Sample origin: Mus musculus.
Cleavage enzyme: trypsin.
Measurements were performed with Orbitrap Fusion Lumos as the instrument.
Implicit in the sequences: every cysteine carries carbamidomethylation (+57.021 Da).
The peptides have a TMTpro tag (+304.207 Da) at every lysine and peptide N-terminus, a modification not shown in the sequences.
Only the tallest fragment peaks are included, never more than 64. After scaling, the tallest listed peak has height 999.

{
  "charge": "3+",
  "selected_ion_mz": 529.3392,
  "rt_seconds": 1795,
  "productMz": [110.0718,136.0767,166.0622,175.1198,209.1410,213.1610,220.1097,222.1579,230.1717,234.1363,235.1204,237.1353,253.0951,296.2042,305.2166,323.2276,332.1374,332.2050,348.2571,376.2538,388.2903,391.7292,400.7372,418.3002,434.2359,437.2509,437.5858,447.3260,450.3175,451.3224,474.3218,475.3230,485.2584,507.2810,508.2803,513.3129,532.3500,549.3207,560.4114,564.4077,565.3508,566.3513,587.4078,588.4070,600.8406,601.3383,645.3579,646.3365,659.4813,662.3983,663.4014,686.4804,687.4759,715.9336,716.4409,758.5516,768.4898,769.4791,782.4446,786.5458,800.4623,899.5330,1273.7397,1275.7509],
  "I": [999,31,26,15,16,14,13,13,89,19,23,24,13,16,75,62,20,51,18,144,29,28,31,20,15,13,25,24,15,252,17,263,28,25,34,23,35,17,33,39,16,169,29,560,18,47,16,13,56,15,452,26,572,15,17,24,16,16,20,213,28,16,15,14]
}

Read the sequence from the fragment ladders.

With m/z 529.3392 and charge 3+, the precursor has a neutral mass of 1584.996 Da.

Start at 19.018 (water plus a proton) and follow the y series from the C-terminus:
y1 451.3224: +432.3046 = K(+304.21)
y2 566.3513: +115.0289 = D
y3 663.4014: +97.0501 = P
y4 800.4623: +137.0609 = H
y5 899.5330: +99.0707 = V
Difference between MH+ and the last y ion: 686.47 = a gap (residues unknown)

b ladder from the N-terminus, baseline proton = 1.007:
b1 376.2538: +375.2465 = A with the terminal +304.21
b2 475.3230: +99.0692 = V
b3 588.4070: +113.0840 = L/I
b4 687.4759: +99.0689 = V
b5 786.5458: +99.0699 = V

Record: peptide AVLVVHPDK, matched; mass 1584.985 Da, calculated. Caveat: nothing in these steps tells L from I.

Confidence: 99%
Annotated peaks: 110.0718 (imm(H)), 209.1410 (int(VH-CO)), 213.1610 (int(VL)), 235.1204 (int(HP)), 237.1353 (int(VH)), 305.2166 (intact tag), 332.2050 (y3²⁺), 348.2571 (a1), 376.2538 (b1), 391.7292 (y4-H2O²⁺), 400.7372 (y4²⁺), 447.3260 (a2), 451.3224 (y1), 475.3230 (b2), 549.3207 (y2-NH3), 560.4114 (a3), 566.3513 (y2), 588.4070 (b3), 659.4813 (a4), 663.4014 (y3), 687.4759 (b4), 758.5516 (a5), 786.5458 (b5), 800.4623 (y4), 899.5330 (y5)